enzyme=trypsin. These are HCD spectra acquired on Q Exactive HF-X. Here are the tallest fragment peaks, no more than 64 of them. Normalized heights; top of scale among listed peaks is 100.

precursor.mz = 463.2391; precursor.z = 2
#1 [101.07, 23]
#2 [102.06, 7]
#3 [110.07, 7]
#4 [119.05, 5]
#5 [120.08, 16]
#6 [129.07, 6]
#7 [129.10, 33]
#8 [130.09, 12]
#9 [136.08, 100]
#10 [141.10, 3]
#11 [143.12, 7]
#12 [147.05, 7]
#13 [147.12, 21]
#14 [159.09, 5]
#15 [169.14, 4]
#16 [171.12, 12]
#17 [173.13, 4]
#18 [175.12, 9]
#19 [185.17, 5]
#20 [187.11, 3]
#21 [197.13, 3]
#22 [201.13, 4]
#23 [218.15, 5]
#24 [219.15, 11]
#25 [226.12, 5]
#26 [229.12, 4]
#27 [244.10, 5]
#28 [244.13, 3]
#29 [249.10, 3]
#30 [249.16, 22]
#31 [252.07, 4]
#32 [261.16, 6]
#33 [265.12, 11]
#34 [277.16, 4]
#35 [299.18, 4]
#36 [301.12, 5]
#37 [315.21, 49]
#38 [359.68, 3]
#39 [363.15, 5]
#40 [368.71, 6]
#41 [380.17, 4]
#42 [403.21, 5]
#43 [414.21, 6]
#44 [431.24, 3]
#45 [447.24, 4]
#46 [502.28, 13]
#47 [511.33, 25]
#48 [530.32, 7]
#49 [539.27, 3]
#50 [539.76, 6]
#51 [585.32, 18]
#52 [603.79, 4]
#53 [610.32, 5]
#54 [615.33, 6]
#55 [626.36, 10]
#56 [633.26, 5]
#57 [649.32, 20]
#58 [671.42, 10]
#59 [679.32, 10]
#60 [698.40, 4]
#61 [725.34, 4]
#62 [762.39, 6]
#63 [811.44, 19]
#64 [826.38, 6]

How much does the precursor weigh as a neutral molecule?
924.464 Da = 2 × (m/z − 1.00728).

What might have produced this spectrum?
1. YLM(ox)VNNR, 95%

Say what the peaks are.
y1	175.12
y3	403.21
y4	502.28
y5	649.32
b2	277.16
y5-CH4SO	585.32
y6-CH4SO	698.40
a2	249.16
precursor-CH4SO++	431.24
immonium Y	136.08

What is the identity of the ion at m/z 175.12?
It is y1 at m/z 175.12: the last residue (R), charge 1+.

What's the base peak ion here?
The m/z 136.08 peak is immonium Y, meaning the immonium ion of tyrosine.

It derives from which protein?
Primosomal protein DnaI (CNY62_08840, A0A1D2JZY9, Brochothrix thermosphacta), residues 270 to 276 (shared; other genes: 1).

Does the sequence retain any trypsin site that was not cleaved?
It has none.